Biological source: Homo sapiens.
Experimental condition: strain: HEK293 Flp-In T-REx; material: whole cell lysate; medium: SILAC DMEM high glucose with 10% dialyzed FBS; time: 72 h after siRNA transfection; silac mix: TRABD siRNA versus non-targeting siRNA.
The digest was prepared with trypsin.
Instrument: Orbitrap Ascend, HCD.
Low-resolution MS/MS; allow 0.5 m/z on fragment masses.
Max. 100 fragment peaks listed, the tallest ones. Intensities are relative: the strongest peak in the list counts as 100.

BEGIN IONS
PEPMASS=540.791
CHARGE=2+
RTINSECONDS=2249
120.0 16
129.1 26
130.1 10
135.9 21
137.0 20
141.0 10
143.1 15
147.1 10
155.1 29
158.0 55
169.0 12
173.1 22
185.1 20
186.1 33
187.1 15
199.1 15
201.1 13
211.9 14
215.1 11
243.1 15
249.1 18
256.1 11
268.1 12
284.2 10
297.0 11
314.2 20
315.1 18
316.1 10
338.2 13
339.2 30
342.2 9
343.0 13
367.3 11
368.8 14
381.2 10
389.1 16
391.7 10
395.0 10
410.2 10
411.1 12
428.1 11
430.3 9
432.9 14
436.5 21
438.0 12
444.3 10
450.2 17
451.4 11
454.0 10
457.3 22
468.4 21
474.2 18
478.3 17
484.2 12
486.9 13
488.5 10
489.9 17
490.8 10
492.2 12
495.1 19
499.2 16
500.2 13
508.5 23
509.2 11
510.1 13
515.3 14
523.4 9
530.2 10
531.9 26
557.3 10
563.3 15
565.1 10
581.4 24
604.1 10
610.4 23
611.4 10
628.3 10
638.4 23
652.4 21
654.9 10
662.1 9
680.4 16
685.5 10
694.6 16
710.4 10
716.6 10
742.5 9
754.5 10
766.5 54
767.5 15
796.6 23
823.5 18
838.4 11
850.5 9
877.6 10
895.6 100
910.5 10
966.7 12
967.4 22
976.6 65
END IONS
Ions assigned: 155.1 = y1; 158.0 = a2; 169.0 = b2-NH3; 186.1 = b2; 315.1 = b3; 339.2 = y3; 411.1 = b4-H2O; 468.4 = y4; 531.9 = p-H2O²⁺; 581.4 = y5; 652.4 = y6; 766.5 = y7; 767.5 = y7 13C; 895.6 = y8
Likeliest peptide: NAENAIEALK[+8.0142] - 0.99
Formula: C39[13C]6H77N11[15N]2O17
Calculated mass: 1079.5702 Da
Intensity explained: 27%
Neutral mass: 1079.567 Da
Residues the ladder does not order: N1-A2, A8-L9